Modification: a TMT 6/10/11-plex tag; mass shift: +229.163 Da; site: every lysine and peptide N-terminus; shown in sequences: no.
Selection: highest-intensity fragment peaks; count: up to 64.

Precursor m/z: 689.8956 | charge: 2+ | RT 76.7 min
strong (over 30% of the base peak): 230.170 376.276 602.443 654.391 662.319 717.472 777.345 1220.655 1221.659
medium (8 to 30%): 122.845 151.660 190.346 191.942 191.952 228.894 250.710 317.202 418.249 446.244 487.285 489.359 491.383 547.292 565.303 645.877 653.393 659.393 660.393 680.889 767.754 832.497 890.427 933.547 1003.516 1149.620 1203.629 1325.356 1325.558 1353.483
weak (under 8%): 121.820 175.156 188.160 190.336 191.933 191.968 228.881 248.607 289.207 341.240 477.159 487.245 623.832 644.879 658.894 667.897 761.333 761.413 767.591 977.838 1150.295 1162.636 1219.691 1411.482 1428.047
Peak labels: 230.17 is whole tag | 717.47 is y4 | 662.32 is b4 | 777.35 is b5 | 602.44 is y3 | 376.28 is y1 | 680.89 is prec-H2O++ | 446.24 is b2 | 547.29 is b3 | 317.20 is b1 | 1003.52 is b7 | 489.36 is y2 | 832.50 is y5 | 933.55 is y6 | 418.25 is a2 | 890.43 is b6 | 289.21 is a1
Leading candidate: SETN[+0.9840]DLLK
How sure: high, 99%
Calculated monoisotopic mass: 1377.7757 Da; Mass error: +0.7 ppm; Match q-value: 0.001; Neutral mass: 1377.777 Da; Order taken from the database: none

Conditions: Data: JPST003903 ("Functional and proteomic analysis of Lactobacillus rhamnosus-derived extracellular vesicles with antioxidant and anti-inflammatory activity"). Sampled organism(s): Lacticaseibacillus rhamnosus. Sample details: strain: BS-Pro-8 (KCTC 15876BP); material: bacterial vesicles (extracellular vesicles and cell-derived vesicles, pooled); method: TMT 6-plex, nano-LC C18, Orbitrap Exploris 480; tmt channels: extracellular vesicles and cell-derived vesicles. Digestion was done with trypsin. Fragmentation method: HCD.